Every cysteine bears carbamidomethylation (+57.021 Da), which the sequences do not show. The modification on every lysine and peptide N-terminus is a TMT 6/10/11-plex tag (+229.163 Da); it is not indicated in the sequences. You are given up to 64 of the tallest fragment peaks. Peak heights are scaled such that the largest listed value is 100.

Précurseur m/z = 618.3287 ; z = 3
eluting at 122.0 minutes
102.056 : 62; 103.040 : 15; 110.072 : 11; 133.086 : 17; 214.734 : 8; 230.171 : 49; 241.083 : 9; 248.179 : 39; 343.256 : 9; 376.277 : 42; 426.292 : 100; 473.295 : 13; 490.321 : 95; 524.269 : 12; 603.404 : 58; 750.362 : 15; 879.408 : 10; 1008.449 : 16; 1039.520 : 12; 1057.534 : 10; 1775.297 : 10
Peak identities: 376.277 = y_1, 490.321 = y_2, 603.404 = y_3, 343.256 = b_1, 524.269 = b_2, 750.362 = b_4, 879.408 = b_5, 1008.449 = b_6, 473.295 = y_2-NH3, 426.292 = b_2-H3PO4, 1039.520 = b_7-H3PO4, 102.056 = imm E, 230.171 = cleaved tag
Interpretation: LT[+79.9663]PEEEEILNK - 0.99
Formula: C73[13C]8H136N15[15N]2O29P
Theoretical neutral mass: 1851.9637 Da
Mass error: +0.3 ppm
Intensity explained: 81%
Backbone bonds with an ion: 8 of 10
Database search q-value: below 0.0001
Protein's organism: Mus musculus
Observed mass: 1851.964 Da
Order not shown by the fragments: P3-E4, E7-I8

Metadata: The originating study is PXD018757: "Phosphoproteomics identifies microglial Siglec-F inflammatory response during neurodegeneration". The biological material was derived from Mus musculus. For digestion, trypsin was used. Fragmentation type: HCD.